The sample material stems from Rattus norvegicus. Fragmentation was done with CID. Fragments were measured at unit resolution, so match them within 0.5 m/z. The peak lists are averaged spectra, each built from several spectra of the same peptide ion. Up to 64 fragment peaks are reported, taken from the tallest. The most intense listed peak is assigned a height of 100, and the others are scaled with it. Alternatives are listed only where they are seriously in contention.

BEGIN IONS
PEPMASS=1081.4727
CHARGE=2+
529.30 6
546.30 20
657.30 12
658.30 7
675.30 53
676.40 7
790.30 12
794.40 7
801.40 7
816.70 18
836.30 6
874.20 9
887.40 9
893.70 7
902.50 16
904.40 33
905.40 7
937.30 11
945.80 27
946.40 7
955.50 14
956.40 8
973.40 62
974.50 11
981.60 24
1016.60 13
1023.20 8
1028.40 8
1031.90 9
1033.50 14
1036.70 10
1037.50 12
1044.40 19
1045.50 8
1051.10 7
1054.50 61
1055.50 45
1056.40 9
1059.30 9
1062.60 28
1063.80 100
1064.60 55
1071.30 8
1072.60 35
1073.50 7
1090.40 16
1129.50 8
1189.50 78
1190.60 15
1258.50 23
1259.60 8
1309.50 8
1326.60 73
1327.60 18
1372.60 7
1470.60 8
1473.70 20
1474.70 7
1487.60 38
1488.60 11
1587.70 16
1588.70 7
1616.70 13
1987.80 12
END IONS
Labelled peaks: 546.30 y4 | 675.30 y5 +E | 790.30 y6 +D | 904.40 y7 +N | 1033.50 y8 +E | 1090.40 y9 +G | 1189.50 y10 +V | 1326.60 y11 +H | 1473.70 y12 +F | 1587.70 y13 +N | 794.40 y13++ | 902.50 y15++ +SE | 945.80 y16++ +S | 981.60 y17++ +A | 1031.90 y18++ +T | 836.30 b8 | 973.40 b9 +H | 1129.50 b11 +VG | 1258.50 b12 +E | 1372.60 b13 +N | 1487.60 b14 +D | 1616.70 b15 +E | 1987.80 b18 +NQE | 529.30 y4-NH3 | 657.30 y5-H2O | 887.40 y7-NH3 | 1309.50 y11-NH3 | 1023.20 y18-H2O++ | 955.50 b9-H2O | 1054.50 b10-H2O | 1470.60 b14-NH3 | 1072.60 precursor-H2O++ | 676.40 y5 M+1 | 905.40 y7 M+1 | 974.50 b9 M+1 | 1055.50 b10-H2O M+1 | 1190.60 y10 M+1 | 1259.60 b12 M+1 | 1327.60 y11 M+1 | 1474.70 y12 M+1 | 1488.60 b14 M+1
Rank 1: VTASSENFHVGENDENQER 0.99
Modified residues: none; Elemental formula: C87H132N28O37; Explained intensity: 70%; Bonds covered: 15 of 18; Residues the ladder does not order: S5-E6, N16-E18